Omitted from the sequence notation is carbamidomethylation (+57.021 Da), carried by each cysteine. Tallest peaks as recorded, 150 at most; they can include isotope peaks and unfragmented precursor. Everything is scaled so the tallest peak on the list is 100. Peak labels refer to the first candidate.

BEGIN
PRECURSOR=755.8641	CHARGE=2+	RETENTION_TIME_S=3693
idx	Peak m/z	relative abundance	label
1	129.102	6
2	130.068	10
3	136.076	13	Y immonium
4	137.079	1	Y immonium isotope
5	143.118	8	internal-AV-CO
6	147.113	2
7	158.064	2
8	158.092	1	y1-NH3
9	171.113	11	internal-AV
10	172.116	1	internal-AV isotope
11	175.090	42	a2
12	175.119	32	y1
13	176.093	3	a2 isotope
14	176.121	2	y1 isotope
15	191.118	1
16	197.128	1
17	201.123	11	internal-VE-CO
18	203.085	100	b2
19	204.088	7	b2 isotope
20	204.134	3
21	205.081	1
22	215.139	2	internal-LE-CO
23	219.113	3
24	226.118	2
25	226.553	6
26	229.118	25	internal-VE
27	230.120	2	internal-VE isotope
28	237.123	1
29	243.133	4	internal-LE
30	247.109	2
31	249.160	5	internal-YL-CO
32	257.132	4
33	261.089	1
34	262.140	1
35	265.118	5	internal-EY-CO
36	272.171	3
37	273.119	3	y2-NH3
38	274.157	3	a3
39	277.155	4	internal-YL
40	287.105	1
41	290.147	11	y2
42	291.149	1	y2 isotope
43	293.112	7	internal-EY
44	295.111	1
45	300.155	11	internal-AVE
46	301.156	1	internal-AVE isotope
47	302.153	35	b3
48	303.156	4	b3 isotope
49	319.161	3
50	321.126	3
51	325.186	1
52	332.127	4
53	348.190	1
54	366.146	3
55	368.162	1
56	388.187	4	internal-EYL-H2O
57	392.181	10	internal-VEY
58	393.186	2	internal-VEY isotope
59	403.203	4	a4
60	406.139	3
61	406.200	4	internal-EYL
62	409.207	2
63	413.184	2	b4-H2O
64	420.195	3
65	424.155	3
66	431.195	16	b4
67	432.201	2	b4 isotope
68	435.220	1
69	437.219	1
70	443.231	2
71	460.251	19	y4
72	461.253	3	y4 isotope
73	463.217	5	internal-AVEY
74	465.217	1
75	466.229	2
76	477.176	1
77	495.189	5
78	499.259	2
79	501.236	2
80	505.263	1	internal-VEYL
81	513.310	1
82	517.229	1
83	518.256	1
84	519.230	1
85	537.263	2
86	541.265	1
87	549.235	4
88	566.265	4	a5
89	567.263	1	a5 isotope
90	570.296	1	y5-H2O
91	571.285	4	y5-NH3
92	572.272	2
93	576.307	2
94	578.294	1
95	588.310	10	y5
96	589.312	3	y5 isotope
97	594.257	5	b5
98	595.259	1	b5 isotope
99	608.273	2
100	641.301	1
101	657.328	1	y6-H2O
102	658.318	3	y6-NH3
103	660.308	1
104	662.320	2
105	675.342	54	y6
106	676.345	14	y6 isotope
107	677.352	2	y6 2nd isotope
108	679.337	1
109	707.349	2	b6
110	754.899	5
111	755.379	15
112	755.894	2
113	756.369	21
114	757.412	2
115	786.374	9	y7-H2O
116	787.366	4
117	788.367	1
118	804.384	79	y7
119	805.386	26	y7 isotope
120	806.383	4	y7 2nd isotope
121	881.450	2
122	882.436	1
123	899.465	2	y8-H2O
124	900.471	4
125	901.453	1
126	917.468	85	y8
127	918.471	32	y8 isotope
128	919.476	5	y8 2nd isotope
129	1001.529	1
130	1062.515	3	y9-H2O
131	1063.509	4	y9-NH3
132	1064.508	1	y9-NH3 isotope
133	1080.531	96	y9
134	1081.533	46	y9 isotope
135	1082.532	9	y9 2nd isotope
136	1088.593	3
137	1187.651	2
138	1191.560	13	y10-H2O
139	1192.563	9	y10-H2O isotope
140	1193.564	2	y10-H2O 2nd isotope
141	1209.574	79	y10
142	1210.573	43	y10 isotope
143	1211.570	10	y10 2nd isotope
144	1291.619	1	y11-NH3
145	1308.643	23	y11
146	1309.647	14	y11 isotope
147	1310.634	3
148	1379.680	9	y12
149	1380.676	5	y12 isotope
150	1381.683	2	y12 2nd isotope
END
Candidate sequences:
1) MAVEYLESQGIDR [high, 99%]
Molecular formula: C64H103N17O23S; Mass error: +0.2 ppm; Intensity explained: 86%; Cleavages seen: 11 of 12; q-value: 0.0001; Source protein: Methionine synthase (Ferpe_0975, H9UC42); Protein's organism: Fervidobacterium pennivorans; Neutral mass: 1509.714 Da

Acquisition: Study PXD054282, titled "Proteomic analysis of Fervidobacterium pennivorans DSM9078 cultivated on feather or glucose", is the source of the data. The sample derives from Fervidobacterium pennivorans DSM 9078. Sample details: strain: DSM 9078; genome: CP003260. The proteins were cleaved with trypsin. The experiment used Orbitrap Exploris 480 as its mass spectrometer.